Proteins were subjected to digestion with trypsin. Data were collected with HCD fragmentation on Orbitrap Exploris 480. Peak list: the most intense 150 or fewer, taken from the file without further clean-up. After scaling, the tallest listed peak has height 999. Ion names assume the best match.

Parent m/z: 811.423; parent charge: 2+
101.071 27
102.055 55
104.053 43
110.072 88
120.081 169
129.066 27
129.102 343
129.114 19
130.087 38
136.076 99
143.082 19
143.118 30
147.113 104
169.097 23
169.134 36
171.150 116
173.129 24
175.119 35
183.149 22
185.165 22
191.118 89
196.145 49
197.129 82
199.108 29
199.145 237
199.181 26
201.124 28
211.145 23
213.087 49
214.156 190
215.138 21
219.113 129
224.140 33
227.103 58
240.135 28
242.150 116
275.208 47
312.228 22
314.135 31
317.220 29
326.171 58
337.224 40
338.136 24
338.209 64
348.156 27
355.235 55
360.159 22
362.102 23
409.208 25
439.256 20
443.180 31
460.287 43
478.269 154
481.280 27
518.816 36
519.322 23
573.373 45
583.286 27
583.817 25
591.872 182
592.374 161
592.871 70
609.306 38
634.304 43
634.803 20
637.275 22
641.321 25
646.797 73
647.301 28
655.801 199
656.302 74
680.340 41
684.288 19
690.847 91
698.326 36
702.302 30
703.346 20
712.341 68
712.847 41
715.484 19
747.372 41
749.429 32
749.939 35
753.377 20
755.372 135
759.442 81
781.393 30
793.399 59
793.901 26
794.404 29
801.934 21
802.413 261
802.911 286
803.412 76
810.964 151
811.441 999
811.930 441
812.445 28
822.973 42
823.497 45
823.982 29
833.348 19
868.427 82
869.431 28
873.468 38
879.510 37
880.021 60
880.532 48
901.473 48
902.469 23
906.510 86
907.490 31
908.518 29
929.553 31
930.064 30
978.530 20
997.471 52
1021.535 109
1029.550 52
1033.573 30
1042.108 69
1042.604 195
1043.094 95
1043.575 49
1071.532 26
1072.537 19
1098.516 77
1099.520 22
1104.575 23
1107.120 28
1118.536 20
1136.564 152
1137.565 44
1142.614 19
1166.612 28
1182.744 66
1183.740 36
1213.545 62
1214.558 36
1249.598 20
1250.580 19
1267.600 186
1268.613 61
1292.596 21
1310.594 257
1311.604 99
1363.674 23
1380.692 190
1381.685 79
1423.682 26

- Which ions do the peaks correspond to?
  y1 147.113 | y4 478.269 | y5 609.306 | y6 680.340 | y7 781.393 | y8 868.427 | y9 997.471 | y10 1098.516 | y11 1213.545 | y12 1310.594 | y12++ 655.801 | y13 1423.682 | y13++ 712.341 | b2 199.145 | b3 312.228 | y1-H2O 129.102 | y1-NH3 130.087 | y12-H2O 1292.596 | y12-H2O++ 646.797 | y13-H2O++ 703.346 | a2 171.150 | parent-H2O++ 802.413 | parent-NH3++ 802.911 | internal PDT 314.135 | internal LPD 326.171 | internal PDTE 443.180 | imm(E) 102.055 | imm(M) 104.053 | imm(F) 120.081 | y12-H2O++ isotope 647.301 | y12++ isotope 656.302 | y13++ isotope 712.847 | parent-NH3++ isotope 803.412 | y8 isotope 869.431 | y10 isotope 1099.520 | y11 isotope 1214.558 | y12 isotope 1311.604

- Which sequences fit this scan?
    VVLPDTESTAMPSFK: 90%
Another precursor seems to contribute: QILMDDFGELGQKK, 2+, precursor 811.42. Ions: b2 242.150 | y2 275.208 | b3 355.235 | y4 460.287 | y5 573.373 | y7 759.442 | y8 906.510 | y9 1021.535 | y10 1136.564 | y11 1267.600 | y12 1380.692